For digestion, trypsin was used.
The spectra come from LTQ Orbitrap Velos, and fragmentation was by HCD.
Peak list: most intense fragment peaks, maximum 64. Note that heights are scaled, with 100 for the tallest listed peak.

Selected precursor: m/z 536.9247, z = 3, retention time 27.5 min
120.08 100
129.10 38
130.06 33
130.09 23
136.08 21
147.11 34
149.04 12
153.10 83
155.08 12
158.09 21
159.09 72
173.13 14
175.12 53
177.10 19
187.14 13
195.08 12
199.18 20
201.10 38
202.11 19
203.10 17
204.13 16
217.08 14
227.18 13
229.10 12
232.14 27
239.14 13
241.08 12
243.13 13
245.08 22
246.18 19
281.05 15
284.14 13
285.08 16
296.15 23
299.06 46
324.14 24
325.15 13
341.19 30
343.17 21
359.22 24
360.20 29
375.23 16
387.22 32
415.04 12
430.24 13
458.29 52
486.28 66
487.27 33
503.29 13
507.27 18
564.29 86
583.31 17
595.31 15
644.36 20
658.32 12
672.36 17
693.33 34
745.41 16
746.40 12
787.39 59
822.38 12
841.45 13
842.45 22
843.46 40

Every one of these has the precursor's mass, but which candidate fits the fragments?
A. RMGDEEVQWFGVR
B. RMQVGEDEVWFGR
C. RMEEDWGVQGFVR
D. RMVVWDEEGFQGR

D, i.e. RMVVWDEEGFQGR. b and y ions matched: 1 for A, 2 for B, 1 for C and 11 for D.

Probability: 0.99
Fragment annotation: 120.08 = imm(F) | 158.09 = y1-NH3 | 159.09 = imm(W) | 175.12 = y1 | 232.14 = y2 | 343.17 = y3-NH3 | 359.22 = a3 | 360.20 = y3 | 387.22 = b3 | 458.29 = a4 | 486.28 = b4 | 507.27 = y4 | 564.29 = y5 | 672.36 = b5 | 693.33 = y6 | 787.39 = b6 | 822.38 = y7